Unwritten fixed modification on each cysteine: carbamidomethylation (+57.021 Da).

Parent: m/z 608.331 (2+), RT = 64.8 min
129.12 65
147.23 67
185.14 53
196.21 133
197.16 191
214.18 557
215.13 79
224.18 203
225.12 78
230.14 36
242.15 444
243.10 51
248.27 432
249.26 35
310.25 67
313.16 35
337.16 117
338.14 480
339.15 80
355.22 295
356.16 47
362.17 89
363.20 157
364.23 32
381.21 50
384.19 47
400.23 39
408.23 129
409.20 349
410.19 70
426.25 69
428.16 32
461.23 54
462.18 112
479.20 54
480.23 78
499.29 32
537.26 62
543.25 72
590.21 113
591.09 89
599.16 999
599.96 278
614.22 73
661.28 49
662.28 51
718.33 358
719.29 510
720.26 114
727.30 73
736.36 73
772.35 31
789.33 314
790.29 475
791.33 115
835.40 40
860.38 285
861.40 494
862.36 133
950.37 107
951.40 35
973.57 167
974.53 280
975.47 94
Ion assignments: precursor-H2O^2 = 599.16; a2 = 214.18; y7 = 719.29; y9 = 861.40; b3-NH3 = 338.14; y8 = 790.29; b2 = 242.15; y2 = 248.27; b4-NH3 = 409.20; b3 = 355.22; y10 = 974.53; b2-H2O = 224.18; y3 = 363.20; y9 13C = 862.36; b4-H2O = 408.23; b3-H2O = 337.16; y8 13C = 791.33; y7 13C = 720.26; y4 = 462.18; y10 13C = 975.47; b5-NH3 = 480.23; b8-H2O = 736.36; b4-NH3 13C = 410.19; b4 = 426.25; y1 = 147.23; y1-H2O = 129.12; b6-NH3 = 537.26; y6 = 662.28; b3 13C = 356.16; b9-H2O = 835.40; y2-H2O = 230.14; y3 13C = 364.23; y8-H2O = 772.35
Rank 1: QLLAAGAEVN[Deamidated]TK (0.99)
Molecular formula: C52H90N14O19
Calculated mass: 1214.6507 Da
Bond coverage: 9 of 11
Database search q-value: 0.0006
From protein: Ankyrin repeat domain-containing protein 11 (Ankrd11, E9Q4F7)
Residues: 219-230
Taxon: Mus musculus
Measured neutral mass: 1214.647 Da
Residues whose order the peaks leave open: Q1-L2, A7-E8

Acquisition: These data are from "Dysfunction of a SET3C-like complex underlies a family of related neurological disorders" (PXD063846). Sample: Mus musculus. Conditions of this sample: material: cells; treatment: bait: wild-type EGFP-ANKRD11. Proteins were cut into peptides with trypsin. How were the ions fragmented? By HCD. Fragment masses are of low resolution, good to about 0.5 m/z.